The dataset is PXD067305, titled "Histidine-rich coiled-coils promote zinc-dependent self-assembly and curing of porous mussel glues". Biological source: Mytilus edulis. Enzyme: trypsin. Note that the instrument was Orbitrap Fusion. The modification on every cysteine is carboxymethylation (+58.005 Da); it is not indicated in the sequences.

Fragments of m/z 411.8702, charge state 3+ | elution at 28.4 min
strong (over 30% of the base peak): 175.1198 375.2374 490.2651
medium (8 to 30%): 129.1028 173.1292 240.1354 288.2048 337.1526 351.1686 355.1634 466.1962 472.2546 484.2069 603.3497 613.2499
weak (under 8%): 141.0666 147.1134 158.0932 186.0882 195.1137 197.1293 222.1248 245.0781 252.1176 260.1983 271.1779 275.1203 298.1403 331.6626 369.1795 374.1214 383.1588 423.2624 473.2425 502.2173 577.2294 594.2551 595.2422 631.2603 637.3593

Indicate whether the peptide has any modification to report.
No reportable modification.

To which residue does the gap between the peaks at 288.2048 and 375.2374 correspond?
The distance between the peaks is 87.0326, which fits the residue mass of serine (S), 87.0320.

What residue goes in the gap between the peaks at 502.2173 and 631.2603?
Taking the difference yields 129.0430, in agreement with glutamate (E), residue mass 129.0426.

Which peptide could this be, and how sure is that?
EKDEEIDSIR - 99%

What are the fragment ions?
- 175.1198: y1 +R
- 288.2048: y2 +I
- 375.2374: y3 +S
- 490.2651: y4 +D
- 603.3497: y5 +I
- 502.2173: b4
- 631.2603: b5 +E
- 158.0932: y1-17
- 271.1779: y2-17
- 472.2546: y4-18
- 473.2425: y4-17
- 240.1354: b2-18
- 355.1634: b3-18
- 484.2069: b4-18
- 613.2499: b5-18
- 245.0781: int DE
- 374.1214: int DEE

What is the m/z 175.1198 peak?
That peak, m/z 175.1198, is y1: the last residue (R), charge 1+.

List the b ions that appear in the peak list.
b4 and b5.